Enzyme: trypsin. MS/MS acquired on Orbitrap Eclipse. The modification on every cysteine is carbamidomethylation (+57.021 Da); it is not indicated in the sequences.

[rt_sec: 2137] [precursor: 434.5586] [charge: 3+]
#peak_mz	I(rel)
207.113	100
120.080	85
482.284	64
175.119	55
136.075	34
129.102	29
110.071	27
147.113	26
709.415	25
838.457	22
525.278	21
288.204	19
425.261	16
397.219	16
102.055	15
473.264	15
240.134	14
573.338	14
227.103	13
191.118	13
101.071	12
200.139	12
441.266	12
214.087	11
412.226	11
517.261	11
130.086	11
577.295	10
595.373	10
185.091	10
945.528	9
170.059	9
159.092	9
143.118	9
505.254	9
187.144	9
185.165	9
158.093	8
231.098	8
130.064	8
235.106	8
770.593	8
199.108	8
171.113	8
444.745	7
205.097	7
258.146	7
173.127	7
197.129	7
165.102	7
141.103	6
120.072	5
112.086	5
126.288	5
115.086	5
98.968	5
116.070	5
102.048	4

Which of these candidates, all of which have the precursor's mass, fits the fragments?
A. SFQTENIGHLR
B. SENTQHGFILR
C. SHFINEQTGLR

Result: A, SFQTENIGHLR. Matches among the b and y ions: 8 for A, 2 for B and 2 for C.

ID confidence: 0.99
Fragment ions: 101.071: imm. Q | 102.055: imm. E | 110.071: imm. H | 112.086: imm. R-NH3 | 120.080: imm. F | 143.118: int. IG-CO | 158.093: y1-NH3 | 171.113: int. IG | 175.119: y1 | 207.113: a2 | 231.098: int. TE | 235.106: b2 | 288.204: y2 | 425.261: y3 | 482.284: y4 | 525.278: y9-H2O++ | 595.373: y5 | 709.415: y6 | 838.457: y7